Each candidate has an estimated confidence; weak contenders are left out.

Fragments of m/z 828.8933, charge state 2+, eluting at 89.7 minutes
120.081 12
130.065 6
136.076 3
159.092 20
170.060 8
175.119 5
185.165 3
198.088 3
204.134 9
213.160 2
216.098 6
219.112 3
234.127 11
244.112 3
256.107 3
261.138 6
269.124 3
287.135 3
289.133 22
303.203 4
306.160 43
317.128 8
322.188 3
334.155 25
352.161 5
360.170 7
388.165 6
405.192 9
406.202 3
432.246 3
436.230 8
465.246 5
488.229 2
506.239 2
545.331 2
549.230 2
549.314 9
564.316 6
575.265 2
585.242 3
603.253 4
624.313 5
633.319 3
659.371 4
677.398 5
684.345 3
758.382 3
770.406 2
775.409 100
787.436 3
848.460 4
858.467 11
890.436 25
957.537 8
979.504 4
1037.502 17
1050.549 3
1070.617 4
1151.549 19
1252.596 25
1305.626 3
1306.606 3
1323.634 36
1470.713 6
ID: WFATNFDPEINFR
Match probability: 0.99
Mods: none
Formula: C79H105N19O21
Monoisotopic mass: 1655.7732 Da
Mass error: -0.7 ppm
Bond coverage: 11 of 12
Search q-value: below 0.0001
Species: Paracoccus denitrificans
Stretches of unproven order: P8-E9
Ion assignments:
120.081 12 immonium F
130.065 6 n/a
136.076 3 n/a
159.092 20 immonium W
170.060 8 n/a
175.119 5 y1
185.165 3 n/a
198.088 3 int(TN-H2O)
204.134 9 n/a
213.160 2 n/a
216.098 6 int(TN)
219.112 3 int(FA)
234.127 11 n/a
244.112 3 n/a
256.107 3 n/a
261.138 6 n/a
269.124 3 int(ATN-H2O)
287.135 3 int(ATN)
289.133 22 n/a
303.203 4 n/a
306.160 43 a2
317.128 8 n/a
322.188 3 y2
334.155 25 b2
352.161 5 n/a
360.170 7 n/a
388.165 6 n/a
405.192 9 b3
406.202 3 n/a
432.246 3 n/a
436.230 8 y3
465.246 5 n/a
488.229 2 b4-H2O
506.239 2 b4
545.331 2 n/a
549.230 2 n/a
549.314 9 y4
564.316 6 n/a
575.265 2 n/a
585.242 3 n/a
603.253 4 b5-NH3
624.313 5 n/a
633.319 3 n/a
659.371 4 n/a
677.398 5 n/a
684.345 3 n/a
758.382 3 y6-NH3
770.406 2 n/a
775.409 100 y6
787.436 3 n/a
848.460 4 n/a
858.467 11 n/a
890.436 25 y7
957.537 8 n/a
979.504 4 n/a
1037.502 17 y8
1050.549 3 n/a
1070.617 4 n/a
1151.549 19 y9
1252.596 25 y10
1305.626 3 y11-H2O
1306.606 3 y11-NH3
1323.634 36 y11
1470.713 6 y12
Apparently also in the isolation window: VDHLVIGGGMANTFLVAQNIEVGK (3+, m/z 828.11): y2 204.134, y3 303.203, b3 352.161, y4 432.246, b4 465.246, y5 545.331, b5 564.316, y6 659.371, b6 677.398, y7 787.436, b9 848.460, y8 858.467, y9 957.537, b10 979.504, y10 1070.617

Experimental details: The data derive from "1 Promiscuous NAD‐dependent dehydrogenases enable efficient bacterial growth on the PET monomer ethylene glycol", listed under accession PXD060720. Derived from Paracoccus denitrificans SD1. Conditions of this sample: material: cells. The protein sample was treated with trypsin for digestion. Setup: Orbitrap Exploris 480, HCD.